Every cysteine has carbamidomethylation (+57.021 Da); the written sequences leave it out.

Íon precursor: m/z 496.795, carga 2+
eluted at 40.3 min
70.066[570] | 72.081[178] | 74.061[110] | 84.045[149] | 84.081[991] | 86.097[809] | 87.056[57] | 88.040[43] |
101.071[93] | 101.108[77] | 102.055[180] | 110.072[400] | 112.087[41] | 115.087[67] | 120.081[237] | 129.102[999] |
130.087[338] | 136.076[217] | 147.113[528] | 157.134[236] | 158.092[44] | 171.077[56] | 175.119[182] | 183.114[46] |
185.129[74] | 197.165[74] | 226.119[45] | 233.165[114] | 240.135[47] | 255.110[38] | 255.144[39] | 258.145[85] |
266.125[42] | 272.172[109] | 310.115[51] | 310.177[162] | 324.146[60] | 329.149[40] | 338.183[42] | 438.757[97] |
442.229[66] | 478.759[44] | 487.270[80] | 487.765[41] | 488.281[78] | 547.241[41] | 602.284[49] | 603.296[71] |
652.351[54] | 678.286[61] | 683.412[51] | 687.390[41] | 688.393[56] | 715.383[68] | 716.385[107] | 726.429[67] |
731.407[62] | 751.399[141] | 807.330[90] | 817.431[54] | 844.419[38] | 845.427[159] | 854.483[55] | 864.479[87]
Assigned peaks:
m/z 147.113: y(1) +K
m/z 310.177: y(2) +Y
m/z 751.399: y(6)
m/z 864.479: y(7) +I
m/z 683.412: b(6)
m/z 129.102: y(1)-H2O
m/z 130.087: y(1)-NH3
m/z 101.108: a(1)
m/z 488.281: precursor-NH3++
m/z 442.229: internal-IEQA
m/z 84.045: E-H2O immonium
m/z 84.081: K-NH3 immonium
m/z 86.097: L/I immonium
m/z 101.071: Q immonium
m/z 102.055: E immonium
m/z 136.076: Y immonium
Candidates: {"KIEQAIYK": 0.99}
Formula: C46H77N11O13 | Calculated monoisotopic mass: 991.5702 Da | Bond coverage: 4 of 7 | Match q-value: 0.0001 | Order not shown by the fragments: E3-I6

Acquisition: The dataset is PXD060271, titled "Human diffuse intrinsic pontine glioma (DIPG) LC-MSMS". Origin (species): Homo sapiens. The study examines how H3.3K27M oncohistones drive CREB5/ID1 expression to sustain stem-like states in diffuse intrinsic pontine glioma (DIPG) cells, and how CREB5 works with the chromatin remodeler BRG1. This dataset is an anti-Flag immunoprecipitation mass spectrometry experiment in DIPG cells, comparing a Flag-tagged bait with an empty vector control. Conditions of this sample: material: cells; extract: anti-Flag immunoprecipitation. Protease for the digest: trypsin. MS/MS on Q Exactive HF, fragmentation by HCD.